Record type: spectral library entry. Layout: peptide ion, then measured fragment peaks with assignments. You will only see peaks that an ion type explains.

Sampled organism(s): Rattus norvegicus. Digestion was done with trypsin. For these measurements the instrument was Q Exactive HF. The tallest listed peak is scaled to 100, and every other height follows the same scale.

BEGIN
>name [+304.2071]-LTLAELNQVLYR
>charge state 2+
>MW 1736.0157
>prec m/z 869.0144
136.076(2) Y immonium
175.119(7) y_1
305.214(5) intact tag
321.155(2) y_2-NH3
338.182(2) y_2
390.303(5) a_1
418.298(11) b_1
434.239(1) y_3-NH3
451.266(2) y_3
519.346(5) b_2
550.335(1) y_4
632.430(4) b_3
678.394(2) y_5
703.467(5) b_4
775.410(1) y_6-NH3
792.435(3) y_6
832.510(12) b_5
905.520(9) y_7
945.594(5) b_6
1034.562(4) y_8
1059.636(4) b_7
1105.600(9) y_9
1187.695(7) b_8
1218.684(8) y_10
1286.765(2) b_9
1319.732(21) y_11
1399.848(1) b_10
1737.020(100) p
END
Certainty: 99%

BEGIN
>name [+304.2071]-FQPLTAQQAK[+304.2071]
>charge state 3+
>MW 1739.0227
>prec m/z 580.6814
120.081(9) F immonium
145.097(11) internal-TA-CO
155.081(6) internal-TA-H2O
173.092(13) internal-TA
183.149(18) internal-PL-CO
200.103(13) internal-AQ
211.144(7) internal-PL
257.124(6) internal-QQ
294.181(39) internal-PLT-H2O
301.151(5) internal-TAQ
305.214(21) intact tag
312.192(14) internal-PLT
424.288(9) a_1
451.320(78) y_1
452.283(59) b_1
522.357(100) y_2
552.346(21) a_2
632.405(17) y_3-H2O
633.388(23) y_3-NH3
650.416(41) y_3
677.394(26) b_3
761.446(19) y_4-NH3
762.487(16) a_4
778.474(15) y_4
790.478(39) b_4
849.510(9) y_5
873.515(14) b_5-H2O
891.525(46) b_5
944.551(7) b_6-H2O
950.559(8) y_6
962.563(13) b_6
1090.620(6) b_7
END
Certainty: 99%

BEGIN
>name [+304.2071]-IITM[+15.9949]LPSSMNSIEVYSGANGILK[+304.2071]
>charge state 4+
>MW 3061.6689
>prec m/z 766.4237
136.076(18) Y immonium
157.097(3) internal-PS-CO
167.081(5) internal-PS-H2O
172.072(4) internal-NG
185.092(4) internal-PS
202.082(3) internal-NS
305.214(6) intact tag
390.304(4) a_1
418.298(21) b_1
444.208(3) internal-NSIE
451.320(59) y_1
517.208(6) internal-PSSMN
531.382(21) b_2
564.404(100) y_2
604.239(5) internal-PSSMNS
614.420(36) b_3-H2O
632.430(19) b_3
677.488(10) y_3
715.467(12) b_4-CH4SO
734.510(18) y_4
761.454(37) b_4-H2O
779.465(73) b_4
828.551(13) b_5-CH4SO
848.553(12) y_5
864.555(8) a_5
892.549(84) b_5
976.610(7) y_7
989.603(4) b_6
1046.620(5) y_8-NH3
1063.643(9) y_8
1076.636(6) b_7
1145.657(6) b_8-H2O
1163.666(6) b_8
1226.707(7) y_9
1276.696(4) b_9-H2O
1294.708(5) b_9
1477.769(10) b_11-H2O
1495.780(15) b_11
END
Certainty: 99%

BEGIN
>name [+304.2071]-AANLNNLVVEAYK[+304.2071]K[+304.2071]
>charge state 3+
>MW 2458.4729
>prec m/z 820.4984
305.215(24) intact tag
376.252(27) b_1
447.288(17) b_2
451.320(45) y_1
561.332(44) b_3
674.416(42) b_4
788.459(36) b_5
883.622(21) y_2
885.475(19) b_6-NH3
902.502(100) b_6
1015.586(78) b_7
1046.686(26) y_3
1117.723(43) y_4
1213.725(18) b_9
1246.766(51) y_5
1342.765(12) b_10
1345.834(68) y_6
1444.903(24) y_7
2009.172(12) b_13
END
Certainty: 99%